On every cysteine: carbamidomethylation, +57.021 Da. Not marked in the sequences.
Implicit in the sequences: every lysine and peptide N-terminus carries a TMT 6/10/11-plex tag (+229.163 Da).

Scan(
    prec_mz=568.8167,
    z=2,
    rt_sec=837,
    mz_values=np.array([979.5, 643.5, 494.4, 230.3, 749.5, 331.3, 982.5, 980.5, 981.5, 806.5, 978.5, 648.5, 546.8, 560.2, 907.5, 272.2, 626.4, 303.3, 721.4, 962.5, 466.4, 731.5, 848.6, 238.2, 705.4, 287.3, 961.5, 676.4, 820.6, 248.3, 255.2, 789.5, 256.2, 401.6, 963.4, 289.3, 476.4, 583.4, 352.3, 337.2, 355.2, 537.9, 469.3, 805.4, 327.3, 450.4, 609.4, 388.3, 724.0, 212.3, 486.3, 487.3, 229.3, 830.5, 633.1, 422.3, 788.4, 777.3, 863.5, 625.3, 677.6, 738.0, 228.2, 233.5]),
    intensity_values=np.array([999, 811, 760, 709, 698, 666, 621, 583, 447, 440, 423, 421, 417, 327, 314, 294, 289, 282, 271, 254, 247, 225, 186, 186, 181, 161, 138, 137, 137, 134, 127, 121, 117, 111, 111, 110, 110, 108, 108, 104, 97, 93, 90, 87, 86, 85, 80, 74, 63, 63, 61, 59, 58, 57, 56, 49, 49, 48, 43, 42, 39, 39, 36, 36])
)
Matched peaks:
643.5,y6
494.4,b2
749.5,b5
331.3,b1
806.5,y7
648.5,b4
560.2,p-H2O++
272.2,y2-NH3
626.4,y6-NH3
303.3,a1
962.5,b7
466.4,a2
731.5,b5-H2O
848.6,b6
820.6,a6
789.5,y7-NH3
963.4,b7 M+1
289.3,y2
476.4,b2-H2O
388.3,y3
830.5,b6-H2O
788.4,y7-H2O
625.3,y6-H2O
Best match: TYPGTVNR
Probability: 0.99
Chemical formula: C47[13C]4H82N13[15N]O15
Monoisotopic mass: 1135.6189 Da
Error: -0.0 ppm
Cleavages seen: 6 of 7
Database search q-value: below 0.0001
Protein: CAR-like soluble protein (Gm1123, Q1RME4)
Species: Mus musculus
Order not fixed by the main ion series: P3-G4

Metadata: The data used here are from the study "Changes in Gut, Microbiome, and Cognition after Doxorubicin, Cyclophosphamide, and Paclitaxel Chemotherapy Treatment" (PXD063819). The material is from Mus musculus. Enzyme: trypsin. The measurements were made on Orbitrap Eclipse. Fragment m/z values are accurate only to about 0.5.